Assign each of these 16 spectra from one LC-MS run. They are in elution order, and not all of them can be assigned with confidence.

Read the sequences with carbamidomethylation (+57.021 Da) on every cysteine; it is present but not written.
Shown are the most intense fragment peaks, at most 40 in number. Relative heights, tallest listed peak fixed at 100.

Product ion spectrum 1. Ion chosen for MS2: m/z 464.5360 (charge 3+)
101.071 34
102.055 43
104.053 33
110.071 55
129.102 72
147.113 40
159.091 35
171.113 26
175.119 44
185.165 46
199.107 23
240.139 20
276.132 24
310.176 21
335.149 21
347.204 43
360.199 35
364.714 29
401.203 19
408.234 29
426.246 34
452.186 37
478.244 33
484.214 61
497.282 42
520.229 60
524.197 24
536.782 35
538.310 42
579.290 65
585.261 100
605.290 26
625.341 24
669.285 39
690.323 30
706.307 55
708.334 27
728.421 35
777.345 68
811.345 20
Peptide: M[+15.9949]GSSHVAWCANR (confidence 90%)
Modified residues: oxidation on M1; Mass error: -0.6 ppm; Residues the ladder does not order: M1-V6, A10-N11
Explained peaks: 175.119 (y1) | 360.199 (y3) | 520.229 (y4) | 706.307 (y5) | 777.345 (y6) | 585.261 (y10-H2O 2+) | 452.186 (b5-CH4SO) | 104.053 (immonium M) | 110.071 (immonium H) | 159.091 (immonium W)
Likely interfering peptide: RPDDTPETMTAR, 3+, precursor 463.89. Ions: 347.204 (y3) | 478.244 (y4) | 484.214 (b4) | 579.290 (y5) | 708.334 (y6)

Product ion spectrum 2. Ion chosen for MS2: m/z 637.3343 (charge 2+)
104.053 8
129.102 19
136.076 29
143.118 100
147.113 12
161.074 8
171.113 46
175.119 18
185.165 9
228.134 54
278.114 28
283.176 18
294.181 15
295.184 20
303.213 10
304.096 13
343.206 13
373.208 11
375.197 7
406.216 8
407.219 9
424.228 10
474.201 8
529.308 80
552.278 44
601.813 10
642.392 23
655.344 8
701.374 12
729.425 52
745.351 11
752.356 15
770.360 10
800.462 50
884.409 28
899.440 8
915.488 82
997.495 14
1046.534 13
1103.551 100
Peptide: AVGMDASLPERK (confidence 99%)
Modified residues: none; Mass error: +3.5 ppm; Residues the ladder does not order: P9-E10
Explained peaks: 147.113 (y1) | 303.213 (y2) | 529.308 (y4) | 642.392 (y5) | 729.425 (y6) | 800.462 (y7) | 915.488 (y8) | 1046.534 (y9) | 1103.551 (y10) | 552.278 (y10 2+) | 601.813 (y11 2+) | 171.113 (b2) | 228.134 (b3) | 474.201 (b5) | 745.351 (b8) | 129.102 (y1-H2O) | 143.118 (a2) | 304.096 (GMD internal) | 104.053 (immonium M)

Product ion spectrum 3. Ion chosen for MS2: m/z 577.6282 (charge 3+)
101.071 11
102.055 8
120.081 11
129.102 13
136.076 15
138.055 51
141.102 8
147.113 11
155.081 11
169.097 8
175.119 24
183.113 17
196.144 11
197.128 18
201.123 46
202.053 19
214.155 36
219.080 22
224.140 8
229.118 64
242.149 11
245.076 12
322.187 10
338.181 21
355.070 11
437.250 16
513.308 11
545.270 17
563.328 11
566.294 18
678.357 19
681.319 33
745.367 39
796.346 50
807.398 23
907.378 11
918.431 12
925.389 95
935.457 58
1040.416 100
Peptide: QLPAADTSTQAGKWEK (confidence 60%)
Explained peaks: 147.113 (y1) | 745.367 (y14 2+) | 242.149 (b2) | 129.102 (y1-H2O) | 224.140 (b2-H2O) | 101.071 (a1) | 214.155 (a2) | 102.055 (immonium E)
Likely interfering peptide: LDEDDEVYR, 2+, precursor 577.25. Ions: 175.119 (y1) | 229.118 (b2) | 338.181 (y2) | 437.250 (y3) | 566.294 (y4) | 681.319 (y5) | 796.346 (y6) | 925.389 (y7) | 1040.416 (y8)

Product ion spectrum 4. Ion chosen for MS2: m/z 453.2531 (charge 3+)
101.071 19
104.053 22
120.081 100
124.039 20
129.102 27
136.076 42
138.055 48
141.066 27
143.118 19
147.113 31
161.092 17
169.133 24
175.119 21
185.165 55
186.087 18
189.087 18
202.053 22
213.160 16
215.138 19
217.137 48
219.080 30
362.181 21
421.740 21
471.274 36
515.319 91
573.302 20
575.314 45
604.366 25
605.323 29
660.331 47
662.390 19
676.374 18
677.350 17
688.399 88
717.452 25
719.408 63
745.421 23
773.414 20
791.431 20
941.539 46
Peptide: VLGM[+15.9949]PVEEALRK (confidence 90%)
Modified residues: oxidation on M4; Mass error: -4.5 ppm; Residues the ladder does not order: V1-L2, G3-M4, P5-V6, E7-R11
Explained peaks: 147.113 (y1) | 745.421 (y6) | 941.539 (y8) | 471.274 (y8 2+) | 573.302 (y10 2+) | 213.160 (b2) | 129.102 (y1-H2O) | 185.165 (a2) | 104.053 (immonium M)
Likely interfering peptide: GGAGFPTGLK, 2+, precursor 452.75. Ions: 186.087 (b3) | 515.319 (y5) | 662.390 (y6) | 719.408 (y7)

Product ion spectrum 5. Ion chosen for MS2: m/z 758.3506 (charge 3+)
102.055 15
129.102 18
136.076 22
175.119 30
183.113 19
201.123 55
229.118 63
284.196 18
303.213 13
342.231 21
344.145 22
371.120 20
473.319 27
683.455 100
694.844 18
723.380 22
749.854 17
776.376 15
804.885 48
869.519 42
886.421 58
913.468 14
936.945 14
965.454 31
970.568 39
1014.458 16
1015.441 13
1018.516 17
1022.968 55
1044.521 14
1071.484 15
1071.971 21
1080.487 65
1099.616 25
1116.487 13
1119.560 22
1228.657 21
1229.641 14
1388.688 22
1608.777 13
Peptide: IDDGTYGYCEETGEPIGLKR (confidence 99%)
Modified residues: only the fixed ones; Mass error: -0.8 ppm; Residues the ladder does not order: G13-E14, P15-I16, G17-L18
Explained peaks: 175.119 (y1) | 303.213 (y2) | 473.319 (y4) | 683.455 (y6) | 342.231 (y6 2+) | 869.519 (y8) | 970.568 (y9) | 1099.616 (y10) | 1228.657 (y11) | 1388.688 (y12) | 694.844 (y12 2+) | 776.376 (y13 2+) | 1608.777 (y14) | 804.885 (y14 2+) | 886.421 (y15 2+) | 936.945 (y16 2+) | 965.454 (y17 2+) | 1022.968 (y18 2+) | 1080.487 (y19 2+) | 229.118 (b2) | 344.145 (b3) | 1014.458 (y18-NH3 2+) | 1071.484 (y19-H2O 2+) | 1071.971 (y19-NH3 2+) | 201.123 (a2) | 284.196 (IGL internal) | 102.055 (immonium E) | 136.076 (immonium Y)

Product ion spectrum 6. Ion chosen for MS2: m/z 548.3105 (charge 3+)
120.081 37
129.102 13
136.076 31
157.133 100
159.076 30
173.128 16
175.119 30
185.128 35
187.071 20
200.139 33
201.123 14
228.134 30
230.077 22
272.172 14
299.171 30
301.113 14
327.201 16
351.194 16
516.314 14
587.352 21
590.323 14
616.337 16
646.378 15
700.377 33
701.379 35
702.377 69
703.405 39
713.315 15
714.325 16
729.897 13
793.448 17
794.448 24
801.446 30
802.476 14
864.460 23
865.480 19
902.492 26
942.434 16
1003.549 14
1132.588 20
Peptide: AINLVENSVLESAKR (confidence 99%)
Modified residues: none; Mass error: +2.8 ppm; Residues the ladder does not order: A1-I2, N7-S8, E11-K14
Explained peaks: 175.119 (y1) | 590.323 (y5) | 703.405 (y6) | 802.476 (y7) | 1003.549 (y9) | 1132.588 (y10) | 616.337 (y11 2+) | 729.897 (y13 2+) | 185.128 (b2) | 299.171 (b3) | 157.133 (a2) | 327.201 (NLV internal)
Likely interfering peptide: DATNDQVTVDAANAIK, 3+, precursor 549.27. Ions: 187.071 (b2) | 516.314 (y5) | 587.352 (y6) | 702.377 (y7) | 801.446 (y8) | 902.492 (y9)

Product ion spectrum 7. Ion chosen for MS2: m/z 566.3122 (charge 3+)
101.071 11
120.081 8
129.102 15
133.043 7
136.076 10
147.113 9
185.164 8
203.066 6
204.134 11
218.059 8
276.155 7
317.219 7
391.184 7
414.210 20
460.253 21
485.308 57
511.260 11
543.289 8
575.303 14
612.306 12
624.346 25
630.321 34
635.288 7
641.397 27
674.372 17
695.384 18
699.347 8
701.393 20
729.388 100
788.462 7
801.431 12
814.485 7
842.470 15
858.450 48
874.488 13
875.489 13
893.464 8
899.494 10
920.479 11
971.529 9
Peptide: RGAEPLAQSLVALDEK (confidence 99%)
Modified residues: none; Mass error: -0.5 ppm; Residues the ladder does not order: R1-E4, S9-L10, A12-L13
Explained peaks: 147.113 (y1) | 276.155 (y2) | 391.184 (y3) | 575.303 (y5) | 674.372 (y6) | 874.488 (y8) | 414.210 (b4) | 511.260 (b5) | 624.346 (b6) | 695.384 (b7) | 129.102 (y1-H2O) | 101.071 (immonium Q) | 875.489 (y8 M+1)

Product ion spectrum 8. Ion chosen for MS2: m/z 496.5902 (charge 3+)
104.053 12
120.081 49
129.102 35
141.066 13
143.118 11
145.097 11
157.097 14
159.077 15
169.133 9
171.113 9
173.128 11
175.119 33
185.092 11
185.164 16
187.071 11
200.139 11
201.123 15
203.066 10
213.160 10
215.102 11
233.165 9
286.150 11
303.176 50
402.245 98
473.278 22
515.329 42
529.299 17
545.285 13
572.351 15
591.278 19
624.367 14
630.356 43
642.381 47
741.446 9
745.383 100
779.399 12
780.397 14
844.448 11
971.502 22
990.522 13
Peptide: ADFITLHVPMTDK (confidence 60%)
Explained peaks: 591.278 (y5) | 187.071 (b2) | 129.102 (y1-H2O) | 780.397 (b7-H2O) | 159.077 (a2) | 104.053 (immonium M) | 120.081 (immonium F)
Likely interfering peptide: AKLESLVDDLVQR, 3+, precursor 495.95. Ions: 175.119 (y1) | 200.139 (b2) | 303.176 (y2) | 402.245 (y3) | 515.329 (y4) | 529.299 (b5) | 630.356 (y5) | 642.381 (b6) | 741.446 (b7) | 745.383 (y6) | 844.448 (y7) | 971.502 (b9)

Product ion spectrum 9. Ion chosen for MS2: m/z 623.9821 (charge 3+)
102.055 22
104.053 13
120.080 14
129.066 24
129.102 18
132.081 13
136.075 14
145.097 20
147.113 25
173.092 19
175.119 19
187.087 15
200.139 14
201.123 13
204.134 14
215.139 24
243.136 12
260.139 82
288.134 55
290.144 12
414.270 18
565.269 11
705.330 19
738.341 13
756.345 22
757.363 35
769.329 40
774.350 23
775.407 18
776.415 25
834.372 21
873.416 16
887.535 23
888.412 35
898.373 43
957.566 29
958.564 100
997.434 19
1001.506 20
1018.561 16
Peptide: VDTNTGPAILMDNNPLGK (confidence 90%)
Modified residues: none; Mass error: -3.1 ppm; Source protein: Glutathione S-transferase (RL1590, Q1MIX5); Protein positions: 31-48; Residues the ladder does not order: V1-A8, M11-N14, P15-L16
Explained peaks: 147.113 (y1) | 204.134 (y2) | 414.270 (y4) | 888.412 (y8) | 1001.506 (y9) | 756.345 (b8) | 129.102 (y1-H2O) | 738.341 (b8-H2O) | 104.053 (immonium M)
Likely interfering peptide: TAETELEVVEGM[+15.9949]QFDR, 3+, precursor 623.96. Ions: 173.092 (b2) | 175.119 (y1) | 290.144 (y2) | 565.269 (y4) | 769.329 (y6) | 774.350 (b7) | 873.416 (b8) | 898.373 (y7) | 997.434 (y8)

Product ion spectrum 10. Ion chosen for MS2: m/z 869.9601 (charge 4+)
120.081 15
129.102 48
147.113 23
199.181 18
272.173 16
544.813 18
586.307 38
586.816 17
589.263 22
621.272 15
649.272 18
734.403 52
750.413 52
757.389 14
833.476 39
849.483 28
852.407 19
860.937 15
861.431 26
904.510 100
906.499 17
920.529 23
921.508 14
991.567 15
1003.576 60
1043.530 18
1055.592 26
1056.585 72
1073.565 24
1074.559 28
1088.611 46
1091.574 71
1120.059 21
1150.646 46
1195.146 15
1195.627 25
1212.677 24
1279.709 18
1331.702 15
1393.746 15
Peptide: KAMENLLQKDPSINVIHTINEPAAVGAYQALK (confidence 90%)
Modified residues: none; Mass error: -11.0 ppm; Residues the ladder does not order: K1-K9, P11-I19, N20-E21, G26-L31
Explained peaks: 147.113 (y1) | 750.413 (y7) | 849.483 (y8) | 920.529 (y9) | 991.567 (y10) | 1088.611 (y11) | 544.813 (y11 2+) | 1331.702 (y13) | 1056.585 (b9) | 586.307 (b10 2+) | 1195.146 (b21 2+) | 129.102 (y1-H2O)

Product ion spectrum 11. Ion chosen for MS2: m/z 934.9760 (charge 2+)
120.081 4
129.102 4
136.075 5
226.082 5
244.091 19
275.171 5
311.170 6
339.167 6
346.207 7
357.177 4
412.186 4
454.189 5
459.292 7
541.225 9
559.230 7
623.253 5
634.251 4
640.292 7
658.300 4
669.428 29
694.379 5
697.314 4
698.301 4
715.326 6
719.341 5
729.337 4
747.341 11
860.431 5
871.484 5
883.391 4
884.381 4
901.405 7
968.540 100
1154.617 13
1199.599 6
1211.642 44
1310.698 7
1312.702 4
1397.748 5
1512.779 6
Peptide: ENIDSVGWPSDPILAGAK (confidence 99%)
Modified residues: none; Mass error: +3.1 ppm; Residues the ladder does not order: E1-N2, S10-D11, P12-I13, G16-K18
Explained peaks: 275.171 (y3) | 346.207 (y4) | 459.292 (y5) | 669.428 (y7) | 871.484 (y9) | 968.540 (y10) | 1154.617 (y11) | 1211.642 (y12) | 1310.698 (y13) | 1397.748 (y14) | 1512.779 (y15) | 244.091 (b2) | 357.177 (b3) | 559.230 (b5) | 658.300 (b6) | 715.326 (b7) | 901.405 (b8) | 129.102 (y1-H2O) | 226.082 (b2-H2O) | 339.167 (b3-H2O) | 454.189 (b4-H2O) | 541.225 (b5-H2O) | 640.292 (b6-H2O) | 697.314 (b7-H2O) | 698.301 (b7-NH3) | 883.391 (b8-H2O) | 884.381 (b8-NH3)

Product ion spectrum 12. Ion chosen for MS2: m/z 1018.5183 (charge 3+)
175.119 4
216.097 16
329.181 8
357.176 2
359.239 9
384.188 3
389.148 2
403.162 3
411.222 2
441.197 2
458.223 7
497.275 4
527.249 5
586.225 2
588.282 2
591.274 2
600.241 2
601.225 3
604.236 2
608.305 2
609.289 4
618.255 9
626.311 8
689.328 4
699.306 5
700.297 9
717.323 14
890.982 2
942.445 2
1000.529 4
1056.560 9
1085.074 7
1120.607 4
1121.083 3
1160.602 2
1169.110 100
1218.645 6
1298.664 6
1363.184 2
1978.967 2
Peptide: TNIECVPAGPFSGPMVVSMRPLAPADAIR (confidence 90%)
Modified residues: only the fixed ones; Mass error: +1.1 ppm; Residues the ladder does not order: T1-N2, P7-A8, P10-S12, G13-D26, A27-I28
Explained peaks: 175.119 (y1) | 359.239 (y3) | 890.982 (y17 2+) | 1056.560 (y20 2+) | 1085.074 (y21 2+) | 1169.110 (y23 2+) | 1218.645 (y24 2+) | 1298.664 (y25 2+) | 1363.184 (y26 2+) | 216.097 (b2) | 329.181 (b3) | 458.223 (b4) | 618.255 (b5) | 717.323 (b6) | 1160.602 (y23-NH3 2+) | 441.197 (b4-NH3) | 600.241 (b5-H2O) | 601.225 (b5-NH3) | 699.306 (b6-H2O) | 700.297 (b6-NH3) | 689.328 (a6) | 357.176 (NIE internal) | 389.148 (ECV internal) | 403.162 (IEC internal)

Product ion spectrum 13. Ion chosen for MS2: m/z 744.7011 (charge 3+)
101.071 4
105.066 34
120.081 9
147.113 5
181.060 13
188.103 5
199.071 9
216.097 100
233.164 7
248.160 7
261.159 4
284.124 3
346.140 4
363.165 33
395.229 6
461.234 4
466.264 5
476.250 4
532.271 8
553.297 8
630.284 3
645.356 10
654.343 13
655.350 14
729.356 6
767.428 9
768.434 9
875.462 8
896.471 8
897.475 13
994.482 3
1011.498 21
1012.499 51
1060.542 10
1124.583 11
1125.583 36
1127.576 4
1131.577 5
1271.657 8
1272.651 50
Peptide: QSWDIVAETAAGQMVLAEGGAK (confidence 90%)
Modified residues: none; Mass error: -3.5 ppm; Residues the ladder does not order: Q1-S2, W3-I5, A7-A10, G12-Q13, M14-V15, E18-A21
Explained peaks: 147.113 (y1) | 461.234 (y5) | 532.271 (y6) | 645.356 (y7) | 875.462 (y9) | 1060.542 (y11) | 1131.577 (y12) | 216.097 (b2) | 630.284 (b5) | 729.356 (b6) | 199.071 (b2-NH3) | 101.071 (a1) | 188.103 (a2)
Likely interfering peptide: SQFLDEITSAFTK, 2+, precursor 743.87. Ions: 248.160 (y2) | 363.165 (b3) | 395.229 (y3) | 466.264 (y4) | 476.250 (b4) | 553.297 (y5) | 654.343 (y6) | 767.428 (y7) | 896.471 (y8) | 1011.498 (y9) | 1124.583 (y10) | 1271.657 (y11)

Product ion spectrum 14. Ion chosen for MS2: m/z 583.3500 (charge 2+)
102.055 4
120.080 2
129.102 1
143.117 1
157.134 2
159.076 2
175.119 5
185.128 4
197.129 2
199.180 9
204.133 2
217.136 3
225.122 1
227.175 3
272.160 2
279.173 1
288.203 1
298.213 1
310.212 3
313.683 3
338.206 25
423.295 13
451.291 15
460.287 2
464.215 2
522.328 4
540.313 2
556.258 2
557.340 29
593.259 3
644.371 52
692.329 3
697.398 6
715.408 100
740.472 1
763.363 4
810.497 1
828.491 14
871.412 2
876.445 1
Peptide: [-17.0265]-QILIASPTALR (confidence 99%)
Modified residues: cyclisation to pyroglutamate on the N-terminus; Mass error: -1.0 ppm; Residues the ladder does not order: Q1-I2, T8-A9
Explained peaks: 175.119 (y1) | 288.203 (y2) | 460.287 (y4) | 557.340 (y5) | 279.173 (y5 2+) | 644.371 (y6) | 715.408 (y7) | 828.491 (y8) | 225.122 (b2) | 338.206 (b3) | 451.291 (b4) | 522.328 (b5) | 540.313 (y5-NH3) | 313.683 (y6-H2O 2+) | 697.398 (y7-H2O) | 197.129 (a2) | 310.212 (a3) | 423.295 (a4) | 157.134 (IA-CO internal) | 159.076 (AS internal) | 185.128 (IA internal) | 199.180 (IL-CO internal) | 227.175 (IL internal) | 272.160 (IAS internal) | 298.213 (LIA internal)
Likely interfering peptide: MIAPSLEEIAVEMEGK, 3+, precursor 582.96. Ions: 204.133 (y2) | 464.215 (y4) | 593.259 (y5) | 692.329 (y6) | 763.363 (y7) | 876.445 (y8)

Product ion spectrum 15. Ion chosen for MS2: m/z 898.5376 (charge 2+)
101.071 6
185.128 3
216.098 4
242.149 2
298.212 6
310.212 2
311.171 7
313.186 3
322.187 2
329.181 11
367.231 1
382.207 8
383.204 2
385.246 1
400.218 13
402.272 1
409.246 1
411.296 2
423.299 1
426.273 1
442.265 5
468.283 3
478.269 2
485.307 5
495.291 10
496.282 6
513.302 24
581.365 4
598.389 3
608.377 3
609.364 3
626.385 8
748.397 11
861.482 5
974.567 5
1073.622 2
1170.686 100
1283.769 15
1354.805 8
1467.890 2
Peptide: ISQLALPVIIPVTEFR (confidence 99%)
Modified residues: none; Mass error: -0.1 ppm; Residues the ladder does not order: I1-Q3, P7-V8, P11-E14, F15-R16
Explained peaks: 322.187 (y2) | 748.397 (y6) | 861.482 (y7) | 974.567 (y8) | 1170.686 (y10) | 1283.769 (y11) | 1354.805 (y12) | 1467.890 (y13) | 329.181 (b3) | 442.265 (b4) | 513.302 (b5) | 626.385 (b6) | 311.171 (b3-H2O) | 495.291 (b5-H2O) | 608.377 (b6-H2O) | 609.364 (b6-NH3) | 485.307 (a5) | 598.389 (a6) | 185.128 (LA internal) | 216.098 (SQ internal) | 242.149 (QL internal) | 298.212 (LAL internal) | 310.212 (LPV internal) | 313.186 (QLA internal) | 400.218 (SQLA internal) | 423.299 (LPVI internal) | 426.273 (QLAL internal) | 101.071 (immonium Q)

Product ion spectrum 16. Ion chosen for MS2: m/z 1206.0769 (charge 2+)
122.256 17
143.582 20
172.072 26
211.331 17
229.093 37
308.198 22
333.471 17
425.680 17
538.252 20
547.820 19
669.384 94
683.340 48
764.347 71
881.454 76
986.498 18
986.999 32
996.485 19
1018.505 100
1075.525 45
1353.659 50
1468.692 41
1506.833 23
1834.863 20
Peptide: NGGFPPLM[+15.9949]IDPIDFTQMFAQR (confidence 90%)
Modified residues: oxidation on M8; Mass error: -2.4 ppm; Residues the ladder does not order: N1-G2, P5-I9, P11-R21
Explained peaks: 1353.659 (y11) | 1468.692 (y12) | 1018.505 (y17 2+) | 172.072 (b2) | 229.093 (b3) | 986.498 (y17-CH4SO 2+) | 308.198 (PPL internal) | 683.340 (PPLM[+15.9949]ID internal) | 986.999 (y17-CH4SO 2+ M+1)

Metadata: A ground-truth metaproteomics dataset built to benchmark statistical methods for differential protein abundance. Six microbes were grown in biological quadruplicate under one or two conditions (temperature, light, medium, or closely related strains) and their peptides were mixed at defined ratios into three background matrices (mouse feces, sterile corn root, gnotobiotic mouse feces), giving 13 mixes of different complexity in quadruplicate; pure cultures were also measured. Protease: trypsin. Precursors were fragmented using HCD; instrument: Orbitrap Exploris 480.